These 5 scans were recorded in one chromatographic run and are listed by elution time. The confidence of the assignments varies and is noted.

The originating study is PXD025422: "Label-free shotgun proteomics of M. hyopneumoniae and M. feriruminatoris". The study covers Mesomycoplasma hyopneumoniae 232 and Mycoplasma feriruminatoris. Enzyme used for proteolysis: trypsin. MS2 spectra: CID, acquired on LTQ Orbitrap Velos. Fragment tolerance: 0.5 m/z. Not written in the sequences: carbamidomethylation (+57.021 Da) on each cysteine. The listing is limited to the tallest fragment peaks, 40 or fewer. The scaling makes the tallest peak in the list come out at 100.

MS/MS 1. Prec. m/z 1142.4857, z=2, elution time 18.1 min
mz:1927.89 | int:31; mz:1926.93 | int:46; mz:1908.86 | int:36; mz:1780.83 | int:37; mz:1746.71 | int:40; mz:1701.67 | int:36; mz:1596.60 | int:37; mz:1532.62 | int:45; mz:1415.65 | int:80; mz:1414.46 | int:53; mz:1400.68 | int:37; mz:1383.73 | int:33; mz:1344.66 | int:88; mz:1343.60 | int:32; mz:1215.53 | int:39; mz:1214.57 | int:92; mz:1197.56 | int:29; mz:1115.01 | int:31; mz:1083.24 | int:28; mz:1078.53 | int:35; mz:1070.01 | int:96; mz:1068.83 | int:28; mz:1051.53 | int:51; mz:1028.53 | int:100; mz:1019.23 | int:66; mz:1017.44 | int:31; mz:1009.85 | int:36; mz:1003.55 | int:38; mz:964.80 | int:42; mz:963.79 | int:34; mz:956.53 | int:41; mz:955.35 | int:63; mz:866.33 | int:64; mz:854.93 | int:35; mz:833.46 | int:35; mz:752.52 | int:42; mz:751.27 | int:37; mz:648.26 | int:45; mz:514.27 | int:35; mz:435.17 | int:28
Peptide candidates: {"EVKPESAQAESSSSN[Deamidated]SN[Deamidated]DSNSK": "50%", "EVKPESAQAESSSSN[Deamidated]SNDSN[Deamidated]SK": "15%", "EVKPESAQ[Deamidated]AESSSSN[Deamidated]SNDSNSK": "15%", "EVKPESAQ[Deamidated]AESSSSNSN[Deamidated]DSNSK": "5%"}
The peaks do not settle the modification site.
Protein match: PB1 domain-containing protein (mhp683, Q5ZZM4)
Observed mass: 2282.957 Da
What each peak is for the leading candidate:
mz:1927.89 | int:31 | assignment:y19+; mz:1926.93 | int:46 | assignment:none; mz:1908.86 | int:36 | assignment:none; mz:1780.83 | int:37 | assignment:none; mz:1746.71 | int:40 | assignment:none; mz:1701.67 | int:36 | assignment:y17+; mz:1596.60 | int:37 | assignment:none; mz:1532.62 | int:45 | assignment:b15+; mz:1415.65 | int:80 | assignment:y14+; mz:1414.46 | int:53 | assignment:none; mz:1400.68 | int:37 | assignment:none; mz:1383.73 | int:33 | assignment:none; mz:1344.66 | int:88 | assignment:y13+; mz:1343.60 | int:32 | assignment:none; mz:1215.53 | int:39 | assignment:y12+; mz:1214.57 | int:92 | assignment:none; mz:1197.56 | int:29 | assignment:y12-H2O+; mz:1115.01 | int:31 | assignment:none; mz:1083.24 | int:28 | assignment:none; mz:1078.53 | int:35 | assignment:none; mz:1070.01 | int:96 | assignment:none; mz:1068.83 | int:28 | assignment:none; mz:1051.53 | int:51 | assignment:b10-H2O+; mz:1028.53 | int:100 | assignment:y20++; mz:1019.23 | int:66 | assignment:none; mz:1017.44 | int:31 | assignment:none; mz:1009.85 | int:36 | assignment:none; mz:1003.55 | int:38 | assignment:none; mz:964.80 | int:42 | assignment:y19++; mz:963.79 | int:34 | assignment:none; mz:956.53 | int:41 | assignment:none; mz:955.35 | int:63 | assignment:none; mz:866.33 | int:64 | assignment:none; mz:854.93 | int:35 | assignment:none; mz:833.46 | int:35 | assignment:none; mz:752.52 | int:42 | assignment:y7+; mz:751.27 | int:37 | assignment:none; mz:648.26 | int:45 | assignment:none; mz:514.27 | int:35 | assignment:none; mz:435.17 | int:28 | assignment:y4+

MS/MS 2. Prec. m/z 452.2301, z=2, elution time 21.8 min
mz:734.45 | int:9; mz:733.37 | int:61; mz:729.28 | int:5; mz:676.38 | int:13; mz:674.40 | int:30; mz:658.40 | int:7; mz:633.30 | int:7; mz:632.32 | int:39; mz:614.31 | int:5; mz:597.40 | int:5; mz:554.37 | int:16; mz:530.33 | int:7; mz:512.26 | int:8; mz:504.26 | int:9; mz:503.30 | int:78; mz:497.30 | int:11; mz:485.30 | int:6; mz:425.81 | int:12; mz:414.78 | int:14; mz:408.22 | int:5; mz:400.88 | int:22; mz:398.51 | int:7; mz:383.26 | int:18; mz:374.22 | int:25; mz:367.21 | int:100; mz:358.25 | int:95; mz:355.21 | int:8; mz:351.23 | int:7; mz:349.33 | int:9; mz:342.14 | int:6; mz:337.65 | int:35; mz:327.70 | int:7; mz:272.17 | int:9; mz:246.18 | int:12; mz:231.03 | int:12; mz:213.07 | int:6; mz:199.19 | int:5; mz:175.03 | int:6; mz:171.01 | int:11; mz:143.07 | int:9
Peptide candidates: {"GLTEEQAR": "99%"}
Protein match: Dihydrolipoyl dehydrogenase (pdhD, Q600F1)
Observed mass: 902.446 Da
Order not fixed by the main ion series: G1-L2
What each peak is:
mz:734.45 | int:9 | assignment:y6+ isotope; mz:733.37 | int:61 | assignment:y6+; mz:729.28 | int:5 | assignment:b7+; mz:676.38 | int:13 | assignment:none; mz:674.40 | int:30 | assignment:none; mz:658.40 | int:7 | assignment:b6+; mz:633.30 | int:7 | assignment:y5+ isotope; mz:632.32 | int:39 | assignment:y5+; mz:614.31 | int:5 | assignment:y5-H2O+; mz:597.40 | int:5 | assignment:none; mz:554.37 | int:16 | assignment:none; mz:530.33 | int:7 | assignment:b5+; mz:512.26 | int:8 | assignment:b5-H2O+; mz:504.26 | int:9 | assignment:y4+ isotope; mz:503.30 | int:78 | assignment:y4+; mz:497.30 | int:11 | assignment:none; mz:485.30 | int:6 | assignment:y4-H2O+; mz:425.81 | int:12 | assignment:none; mz:414.78 | int:14 | assignment:y7-H2O++; mz:408.22 | int:5 | assignment:none; mz:400.88 | int:22 | assignment:none; mz:398.51 | int:7 | assignment:none; mz:383.26 | int:18 | assignment:b4-H2O+; mz:374.22 | int:25 | assignment:y3+; mz:367.21 | int:100 | assignment:y6++; mz:358.25 | int:95 | assignment:y6-H2O++; mz:355.21 | int:8 | assignment:none; mz:351.23 | int:7 | assignment:none; mz:349.33 | int:9 | assignment:none; mz:342.14 | int:6 | assignment:none; mz:337.65 | int:35 | assignment:none; mz:327.70 | int:7 | assignment:none; mz:272.17 | int:9 | assignment:b3+; mz:246.18 | int:12 | assignment:y2+; mz:231.03 | int:12 | assignment:none; mz:213.07 | int:6 | assignment:none; mz:199.19 | int:5 | assignment:none; mz:175.03 | int:6 | assignment:y1+; mz:171.01 | int:11 | assignment:b2+; mz:143.07 | int:9 | assignment:a2+

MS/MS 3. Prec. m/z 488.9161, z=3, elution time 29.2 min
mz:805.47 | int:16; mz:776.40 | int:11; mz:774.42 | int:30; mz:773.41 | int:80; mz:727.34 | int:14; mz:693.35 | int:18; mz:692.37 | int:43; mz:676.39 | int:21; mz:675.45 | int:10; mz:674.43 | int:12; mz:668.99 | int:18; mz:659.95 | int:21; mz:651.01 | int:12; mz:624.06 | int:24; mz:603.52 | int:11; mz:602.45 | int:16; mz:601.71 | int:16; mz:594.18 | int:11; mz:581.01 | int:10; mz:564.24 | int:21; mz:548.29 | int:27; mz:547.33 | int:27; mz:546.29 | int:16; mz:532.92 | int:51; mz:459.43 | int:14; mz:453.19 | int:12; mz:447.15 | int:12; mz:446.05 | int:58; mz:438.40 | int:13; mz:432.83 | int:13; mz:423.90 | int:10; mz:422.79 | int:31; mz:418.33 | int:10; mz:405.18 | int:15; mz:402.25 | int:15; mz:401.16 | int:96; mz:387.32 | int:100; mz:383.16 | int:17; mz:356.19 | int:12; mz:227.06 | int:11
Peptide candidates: {"ERDYKPEEISAK": "99%"}
Protein match: Chaperone protein DnaK (dnaK, Q49539)
Observed mass: 1463.726 Da
Order not fixed by the main ion series: R2-D3, S10-K12
What each peak is:
mz:805.47 | int:16 | assignment:none; mz:776.40 | int:11 | assignment:none; mz:774.42 | int:30 | assignment:y7+ isotope; mz:773.41 | int:80 | assignment:y7+; mz:727.34 | int:14 | assignment:none; mz:693.35 | int:18 | assignment:b5+ isotope; mz:692.37 | int:43 | assignment:b5+; mz:676.39 | int:21 | assignment:y6+; mz:675.45 | int:10 | assignment:none; mz:674.43 | int:12 | assignment:none; mz:668.99 | int:18 | assignment:none; mz:659.95 | int:21 | assignment:none; mz:651.01 | int:12 | assignment:b11-H2O++; mz:624.06 | int:24 | assignment:none; mz:603.52 | int:11 | assignment:none; mz:602.45 | int:16 | assignment:none; mz:601.71 | int:16 | assignment:none; mz:594.18 | int:11 | assignment:none; mz:581.01 | int:10 | assignment:b9++; mz:564.24 | int:21 | assignment:b4+; mz:548.29 | int:27 | assignment:none; mz:547.33 | int:27 | assignment:y5+; mz:546.29 | int:16 | assignment:b4-H2O+; mz:532.92 | int:51 | assignment:y9++; mz:459.43 | int:14 | assignment:none; mz:453.19 | int:12 | assignment:none; mz:447.15 | int:12 | assignment:none; mz:446.05 | int:58 | assignment:y11+++; mz:438.40 | int:13 | assignment:none; mz:432.83 | int:13 | assignment:none; mz:423.90 | int:10 | assignment:none; mz:422.79 | int:31 | assignment:none; mz:418.33 | int:10 | assignment:y4+; mz:405.18 | int:15 | assignment:none; mz:402.25 | int:15 | assignment:b3+ isotope; mz:401.16 | int:96 | assignment:b3+; mz:387.32 | int:100 | assignment:y7++; mz:383.16 | int:17 | assignment:b3-H2O+; mz:356.19 | int:12 | assignment:none; mz:227.06 | int:11 | assignment:none

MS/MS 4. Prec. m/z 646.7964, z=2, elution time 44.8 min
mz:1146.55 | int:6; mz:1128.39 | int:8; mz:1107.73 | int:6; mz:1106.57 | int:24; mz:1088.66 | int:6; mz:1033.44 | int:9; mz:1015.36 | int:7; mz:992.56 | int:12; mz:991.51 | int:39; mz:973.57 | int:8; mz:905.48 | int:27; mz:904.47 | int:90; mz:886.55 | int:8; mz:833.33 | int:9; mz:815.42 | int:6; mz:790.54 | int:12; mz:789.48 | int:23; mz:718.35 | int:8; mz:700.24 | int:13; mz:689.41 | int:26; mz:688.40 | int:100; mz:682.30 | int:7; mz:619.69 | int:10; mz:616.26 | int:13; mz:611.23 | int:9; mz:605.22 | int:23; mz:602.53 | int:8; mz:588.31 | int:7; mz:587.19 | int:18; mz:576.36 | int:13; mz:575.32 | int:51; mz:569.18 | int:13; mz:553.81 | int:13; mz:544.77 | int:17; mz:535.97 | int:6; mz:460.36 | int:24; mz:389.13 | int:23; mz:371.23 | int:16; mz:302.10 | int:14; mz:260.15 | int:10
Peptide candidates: {"ADDSN[Deamidated]TIDAEIK": "98%"}
Protein match: Chaperone protein DnaK (dnaK, Q49539)
Observed mass: 1291.578 Da
Order not fixed by the main ion series: A9-E10
What each peak is:
mz:1146.55 | int:6 | assignment:b11+; mz:1128.39 | int:8 | assignment:b11-H2O+; mz:1107.73 | int:6 | assignment:y10+ isotope; mz:1106.57 | int:24 | assignment:y10+; mz:1088.66 | int:6 | assignment:y10-H2O+; mz:1033.44 | int:9 | assignment:b10+; mz:1015.36 | int:7 | assignment:b10-H2O+; mz:992.56 | int:12 | assignment:y9+ isotope; mz:991.51 | int:39 | assignment:y9+; mz:973.57 | int:8 | assignment:y9-H2O+; mz:905.48 | int:27 | assignment:y8+ isotope; mz:904.47 | int:90 | assignment:y8+; mz:886.55 | int:8 | assignment:y8-H2O+; mz:833.33 | int:9 | assignment:b8+; mz:815.42 | int:6 | assignment:b8-H2O+; mz:790.54 | int:12 | assignment:y7+ isotope; mz:789.48 | int:23 | assignment:y7+; mz:718.35 | int:8 | assignment:b7+; mz:700.24 | int:13 | assignment:b7-H2O+; mz:689.41 | int:26 | assignment:y6+ isotope; mz:688.40 | int:100 | assignment:y6+; mz:682.30 | int:7 | assignment:none; mz:619.69 | int:10 | assignment:none; mz:616.26 | int:13 | assignment:none; mz:611.23 | int:9 | assignment:y11++; mz:605.22 | int:23 | assignment:b6+; mz:602.53 | int:8 | assignment:y11-H2O++; mz:588.31 | int:7 | assignment:none; mz:587.19 | int:18 | assignment:b6-H2O+; mz:576.36 | int:13 | assignment:y5+ isotope; mz:575.32 | int:51 | assignment:y5+; mz:569.18 | int:13 | assignment:none; mz:553.81 | int:13 | assignment:y10++; mz:544.77 | int:17 | assignment:y10-H2O++; mz:535.97 | int:6 | assignment:none; mz:460.36 | int:24 | assignment:y4+; mz:389.13 | int:23 | assignment:b4+; mz:371.23 | int:16 | assignment:y3-H2O+ or b4-H2O+; mz:302.10 | int:14 | assignment:b3+; mz:260.15 | int:10 | assignment:y2+

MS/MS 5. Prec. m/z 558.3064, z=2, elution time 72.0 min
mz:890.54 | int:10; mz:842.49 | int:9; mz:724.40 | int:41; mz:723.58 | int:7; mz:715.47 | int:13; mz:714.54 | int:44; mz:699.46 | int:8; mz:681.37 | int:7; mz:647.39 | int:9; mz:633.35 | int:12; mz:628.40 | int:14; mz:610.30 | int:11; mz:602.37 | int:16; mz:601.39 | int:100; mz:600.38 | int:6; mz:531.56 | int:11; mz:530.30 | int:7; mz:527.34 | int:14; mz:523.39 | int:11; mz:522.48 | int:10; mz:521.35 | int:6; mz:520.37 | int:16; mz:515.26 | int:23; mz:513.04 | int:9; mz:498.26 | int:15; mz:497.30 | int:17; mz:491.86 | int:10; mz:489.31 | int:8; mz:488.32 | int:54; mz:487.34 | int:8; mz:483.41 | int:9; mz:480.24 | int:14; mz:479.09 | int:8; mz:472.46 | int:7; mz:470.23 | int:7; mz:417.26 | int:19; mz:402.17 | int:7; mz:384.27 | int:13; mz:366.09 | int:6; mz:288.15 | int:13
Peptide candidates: {"N[Deamidated]GTQIIAEIR": "98%"}
Protein match: Serine protease, subtilase family active site (mhp287, Q601B5)
Observed mass: 1114.598 Da
Order not fixed by the main ion series: N1-G2, I9-R10
What each peak is:
mz:890.54 | int:10 | assignment:none; mz:842.49 | int:9 | assignment:y7+; mz:724.40 | int:41 | assignment:none; mz:723.58 | int:7 | assignment:none; mz:715.47 | int:13 | assignment:y6+ isotope; mz:714.54 | int:44 | assignment:y6+; mz:699.46 | int:8 | assignment:b7+; mz:681.37 | int:7 | assignment:b7-H2O+; mz:647.39 | int:9 | assignment:none; mz:633.35 | int:12 | assignment:none; mz:628.40 | int:14 | assignment:b6+; mz:610.30 | int:11 | assignment:b6-H2O+; mz:602.37 | int:16 | assignment:y5+ isotope; mz:601.39 | int:100 | assignment:y5+; mz:600.38 | int:6 | assignment:a6+; mz:531.56 | int:11 | assignment:none; mz:530.30 | int:7 | assignment:none; mz:527.34 | int:14 | assignment:none; mz:523.39 | int:11 | assignment:none; mz:522.48 | int:10 | assignment:none; mz:521.35 | int:6 | assignment:none; mz:520.37 | int:16 | assignment:none; mz:515.26 | int:23 | assignment:b5+; mz:513.04 | int:9 | assignment:none; mz:498.26 | int:15 | assignment:none; mz:497.30 | int:17 | assignment:b5-H2O+; mz:491.86 | int:10 | assignment:none; mz:489.31 | int:8 | assignment:y4+ isotope; mz:488.32 | int:54 | assignment:y4+; mz:487.34 | int:8 | assignment:none; mz:483.41 | int:9 | assignment:none; mz:480.24 | int:14 | assignment:none; mz:479.09 | int:8 | assignment:none; mz:472.46 | int:7 | assignment:y8++; mz:470.23 | int:7 | assignment:y4-H2O+; mz:417.26 | int:19 | assignment:y3+; mz:402.17 | int:7 | assignment:b4+; mz:384.27 | int:13 | assignment:none; mz:366.09 | int:6 | assignment:none; mz:288.15 | int:13 | assignment:y2+